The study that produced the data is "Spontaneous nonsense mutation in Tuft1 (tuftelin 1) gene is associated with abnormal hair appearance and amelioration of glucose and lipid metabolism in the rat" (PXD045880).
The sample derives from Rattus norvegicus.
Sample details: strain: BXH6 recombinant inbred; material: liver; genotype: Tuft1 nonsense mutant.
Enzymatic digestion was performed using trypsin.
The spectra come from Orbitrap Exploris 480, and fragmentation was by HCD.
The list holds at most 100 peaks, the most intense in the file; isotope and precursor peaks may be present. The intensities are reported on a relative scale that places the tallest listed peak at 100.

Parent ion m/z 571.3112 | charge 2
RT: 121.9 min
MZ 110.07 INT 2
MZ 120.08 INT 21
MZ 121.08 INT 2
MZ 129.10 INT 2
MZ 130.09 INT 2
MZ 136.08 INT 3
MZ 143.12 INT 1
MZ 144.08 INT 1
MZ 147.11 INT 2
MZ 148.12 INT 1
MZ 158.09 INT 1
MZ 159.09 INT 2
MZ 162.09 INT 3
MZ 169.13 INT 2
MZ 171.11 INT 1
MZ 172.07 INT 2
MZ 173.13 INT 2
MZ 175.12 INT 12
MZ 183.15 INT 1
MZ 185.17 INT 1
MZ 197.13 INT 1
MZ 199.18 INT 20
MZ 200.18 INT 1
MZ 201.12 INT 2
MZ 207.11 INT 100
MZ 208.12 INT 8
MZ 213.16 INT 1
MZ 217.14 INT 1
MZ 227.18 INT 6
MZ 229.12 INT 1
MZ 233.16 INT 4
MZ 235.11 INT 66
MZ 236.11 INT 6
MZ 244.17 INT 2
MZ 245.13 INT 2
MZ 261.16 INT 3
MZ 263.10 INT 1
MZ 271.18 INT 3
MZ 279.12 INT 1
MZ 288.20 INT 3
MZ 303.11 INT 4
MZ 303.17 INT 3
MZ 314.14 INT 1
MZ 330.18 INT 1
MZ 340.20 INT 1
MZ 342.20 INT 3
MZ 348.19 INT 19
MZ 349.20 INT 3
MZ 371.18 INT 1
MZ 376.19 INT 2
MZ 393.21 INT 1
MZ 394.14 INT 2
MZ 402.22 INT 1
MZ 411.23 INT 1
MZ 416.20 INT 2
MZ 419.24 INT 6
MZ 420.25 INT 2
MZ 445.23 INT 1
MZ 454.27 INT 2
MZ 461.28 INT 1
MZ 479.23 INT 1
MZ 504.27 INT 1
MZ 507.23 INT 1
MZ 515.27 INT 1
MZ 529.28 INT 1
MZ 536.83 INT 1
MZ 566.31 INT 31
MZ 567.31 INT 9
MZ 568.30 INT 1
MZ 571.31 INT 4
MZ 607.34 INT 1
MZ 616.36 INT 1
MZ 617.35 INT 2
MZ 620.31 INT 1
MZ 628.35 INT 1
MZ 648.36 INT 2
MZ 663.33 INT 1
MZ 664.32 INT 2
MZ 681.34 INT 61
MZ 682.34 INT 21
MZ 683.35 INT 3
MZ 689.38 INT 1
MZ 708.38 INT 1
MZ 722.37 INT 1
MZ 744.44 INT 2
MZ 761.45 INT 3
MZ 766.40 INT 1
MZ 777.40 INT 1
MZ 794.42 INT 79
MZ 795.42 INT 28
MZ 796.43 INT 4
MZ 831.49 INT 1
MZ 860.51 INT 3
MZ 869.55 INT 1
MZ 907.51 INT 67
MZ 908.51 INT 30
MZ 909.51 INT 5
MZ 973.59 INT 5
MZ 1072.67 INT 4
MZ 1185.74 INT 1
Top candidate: SFILDFMLR
Conf.: 50%
Alternatives: SFLLDFMLR, 50%
Observed mass: 1140.608 Da
Fragment matches for the leading candidate:
Imm-F	120.08
Imm-F isotope	121.08
y1-NH3	158.09
y1	175.12
int. LD-CO	201.12
a2	207.11
a2 isotope	208.12
int. ML-CO	217.14
int. LD	229.12
int. FI-CO	233.16
b2	235.11
b2 isotope	236.11
int. ML	245.13
int. FI	261.16
int. DF	263.10
y2-NH3	271.18
int. FM	279.12
y2	288.20
b3-H2O	330.18
int. ILD	342.20
b3	348.19
b3 isotope	349.20
int. LDF	376.19
int. DFM	394.14
y3-NH3	402.22
y3	419.24
y3 isotope	420.25
b4	461.28
int. LDFM	507.23
y4	566.31
y4 isotope	567.31
p²⁺	571.31
y5-H2O	663.33
y5	681.34
y5 isotope	682.34
y5 2nd isotope	683.35
y6	794.42
y6 isotope	795.42
y6 2nd isotope	796.43
y7	907.51
y7 isotope	908.51
y7 2nd isotope	909.51
Likely co-fragmented peptide: LLGNMIVIVLGHHLGK [z=3] - y1 147.11, b2 227.18, y6 648.36, y8 860.51, y9 973.59, y11 1185.74